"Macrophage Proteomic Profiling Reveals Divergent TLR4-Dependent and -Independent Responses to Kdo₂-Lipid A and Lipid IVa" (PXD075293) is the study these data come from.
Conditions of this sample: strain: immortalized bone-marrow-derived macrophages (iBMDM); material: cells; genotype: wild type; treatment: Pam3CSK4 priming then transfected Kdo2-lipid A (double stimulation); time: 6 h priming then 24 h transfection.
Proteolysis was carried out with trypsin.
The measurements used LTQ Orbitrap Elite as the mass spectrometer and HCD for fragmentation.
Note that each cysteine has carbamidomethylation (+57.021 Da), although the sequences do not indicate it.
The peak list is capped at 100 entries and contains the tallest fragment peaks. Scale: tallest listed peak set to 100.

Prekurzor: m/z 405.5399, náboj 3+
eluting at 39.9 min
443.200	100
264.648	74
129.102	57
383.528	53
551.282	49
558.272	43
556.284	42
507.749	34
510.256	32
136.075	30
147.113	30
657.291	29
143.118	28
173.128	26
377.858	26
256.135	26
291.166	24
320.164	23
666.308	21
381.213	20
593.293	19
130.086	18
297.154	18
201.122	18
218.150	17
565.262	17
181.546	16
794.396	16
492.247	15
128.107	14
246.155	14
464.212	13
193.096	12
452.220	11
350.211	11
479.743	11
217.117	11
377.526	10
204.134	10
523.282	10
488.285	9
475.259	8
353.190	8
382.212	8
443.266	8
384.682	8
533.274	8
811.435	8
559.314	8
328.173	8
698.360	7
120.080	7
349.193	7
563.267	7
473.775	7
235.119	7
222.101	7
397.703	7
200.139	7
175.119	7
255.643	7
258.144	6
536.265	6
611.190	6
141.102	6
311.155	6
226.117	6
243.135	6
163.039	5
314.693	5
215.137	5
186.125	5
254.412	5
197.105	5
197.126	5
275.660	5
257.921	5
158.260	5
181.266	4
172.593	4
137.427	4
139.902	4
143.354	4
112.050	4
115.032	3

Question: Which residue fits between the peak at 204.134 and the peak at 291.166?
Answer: The match is serine (S): gap 87.032, residue mass 87.032.

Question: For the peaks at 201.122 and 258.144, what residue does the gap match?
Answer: Difference 57.022, in line with glycine (G) (residue mass 57.021).

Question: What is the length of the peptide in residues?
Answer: The peptide has 11 residues.

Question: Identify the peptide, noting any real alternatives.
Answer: VTGYKDPYSGK
Estimated confidence: 0.99

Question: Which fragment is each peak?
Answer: y1 (147.113) | y2 (204.134) | y3 (291.166) | y5 (551.282) | y6 (666.308) | y7 (794.396) | y7^2+ (397.703) | y9^2+ (507.749) | y10^2+ (558.272) | b2 (201.122) | b3 (258.144) | y1-18 (129.102) | y1-17 (130.086) | y2-18 (186.125) | y5-18 (533.274) | a2 (173.128) | internal-GYKD (464.212) | imm(Y) (136.075)

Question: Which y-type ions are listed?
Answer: y1, y2, y3, y5, y6, y7, y9 and y10.

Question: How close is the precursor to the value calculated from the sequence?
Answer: m/z calculated: 405.5399. Resulting error: 0.0 ppm.

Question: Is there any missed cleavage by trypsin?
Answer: Yes: after K5 (1 in all).

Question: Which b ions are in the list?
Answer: b2 and b3.